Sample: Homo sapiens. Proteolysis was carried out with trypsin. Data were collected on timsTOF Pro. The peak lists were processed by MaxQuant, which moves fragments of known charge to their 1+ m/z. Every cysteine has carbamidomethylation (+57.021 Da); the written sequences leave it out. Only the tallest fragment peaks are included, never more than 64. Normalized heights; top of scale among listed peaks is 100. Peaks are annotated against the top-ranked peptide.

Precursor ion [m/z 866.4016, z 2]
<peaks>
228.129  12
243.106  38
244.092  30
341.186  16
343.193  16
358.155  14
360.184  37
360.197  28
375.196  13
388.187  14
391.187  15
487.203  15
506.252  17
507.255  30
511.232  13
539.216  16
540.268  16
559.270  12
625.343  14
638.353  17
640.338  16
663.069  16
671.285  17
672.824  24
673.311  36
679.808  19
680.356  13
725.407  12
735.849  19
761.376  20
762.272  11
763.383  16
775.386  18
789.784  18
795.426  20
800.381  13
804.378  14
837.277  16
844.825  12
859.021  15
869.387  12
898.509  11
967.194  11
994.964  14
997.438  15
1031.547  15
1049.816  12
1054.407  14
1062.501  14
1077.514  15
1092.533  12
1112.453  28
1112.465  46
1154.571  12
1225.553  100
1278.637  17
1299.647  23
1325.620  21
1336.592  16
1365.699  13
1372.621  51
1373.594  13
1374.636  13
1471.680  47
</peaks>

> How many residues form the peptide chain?
14 amino acid residues.

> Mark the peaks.
mz,ion
360.184,y3
507.255,y4
869.387,b7
997.438,b8
1112.465,b9
1225.553,b10
1372.621,b11
1471.680,b12
800.381,b13(2+)
244.092,y2-NH3
559.270,y9-NH3(2+)

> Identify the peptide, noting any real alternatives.
1. FSTFDRDQDLFVQN - 99%

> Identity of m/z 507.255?
m/z: 507.255 | Ion: y4 | Description: the last 4 residues (FVQN), charge 1+

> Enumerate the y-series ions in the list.
y3 and y4.

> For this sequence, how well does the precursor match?
Error -0.8 ppm vs. calculated m/z 866.4023.